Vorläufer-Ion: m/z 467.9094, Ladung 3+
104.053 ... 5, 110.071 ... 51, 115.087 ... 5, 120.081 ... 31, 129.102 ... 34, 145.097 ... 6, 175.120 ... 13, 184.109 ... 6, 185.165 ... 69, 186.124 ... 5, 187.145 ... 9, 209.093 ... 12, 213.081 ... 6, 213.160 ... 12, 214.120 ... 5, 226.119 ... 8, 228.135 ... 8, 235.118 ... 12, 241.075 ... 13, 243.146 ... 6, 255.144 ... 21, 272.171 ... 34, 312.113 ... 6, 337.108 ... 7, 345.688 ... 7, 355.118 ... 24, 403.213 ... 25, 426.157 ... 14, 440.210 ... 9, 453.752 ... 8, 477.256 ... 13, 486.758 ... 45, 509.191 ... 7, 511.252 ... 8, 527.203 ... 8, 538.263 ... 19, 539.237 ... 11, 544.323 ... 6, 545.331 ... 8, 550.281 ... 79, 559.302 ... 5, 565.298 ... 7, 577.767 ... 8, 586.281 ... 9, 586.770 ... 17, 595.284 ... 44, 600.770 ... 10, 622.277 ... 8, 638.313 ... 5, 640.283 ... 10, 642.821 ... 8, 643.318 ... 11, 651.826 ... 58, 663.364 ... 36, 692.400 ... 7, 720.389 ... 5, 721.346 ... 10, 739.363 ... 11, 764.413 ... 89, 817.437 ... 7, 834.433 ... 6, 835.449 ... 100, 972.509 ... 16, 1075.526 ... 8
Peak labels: y1 = 175.120; y2 = 272.171; y3 = 403.213; y4 = 550.281; y5 = 663.364; y6 = 764.413; y7 = 835.449; y8 = 972.509; y8(2+) = 486.758; y9 = 1075.526; y9(2+) = 538.263; y10(2+) = 595.284; y11(2+) = 651.826; b2 = 213.160; b6 = 638.313; b7 = 739.363; y2-NH3 = 255.144; y7-H2O = 817.437; y10-H2O(2+) = 586.281; y10-NH3(2+) = 586.770; y11-H2O(2+) = 642.821; y11-NH3(2+) = 643.318; b7-H2O = 721.346; b8-H2O = 834.433; a2 = 185.165; internal CH-CO = 213.081; internal LN = 228.135; internal CH = 241.075; internal CHA = 312.113; internal NCH = 355.118; internal NCHA = 426.157; Imm-M = 104.053; Imm-H = 110.071; Imm-F = 120.081
Top hit: VLNCHATIFMPR (99%)
Mods: none
Elemental formula: C62H100N18O15S2
Monoisotopic mass: 1400.7057 Da
Precursor mass error: +0.5 ppm
Intensity explained: 78%
Backbone bonds with an ion: 11 of 11
Taxon: Akkermansia muciniphila
Neutral mass: 1400.706 Da
Order taken from the database: none

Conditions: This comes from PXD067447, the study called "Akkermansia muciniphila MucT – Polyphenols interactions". Organism: Akkermansia muciniphila ATCC BAA-835. The proteins underwent trypsin digestion. The fragmentation method was HCD, and the measurements were made on Orbitrap Exploris 480.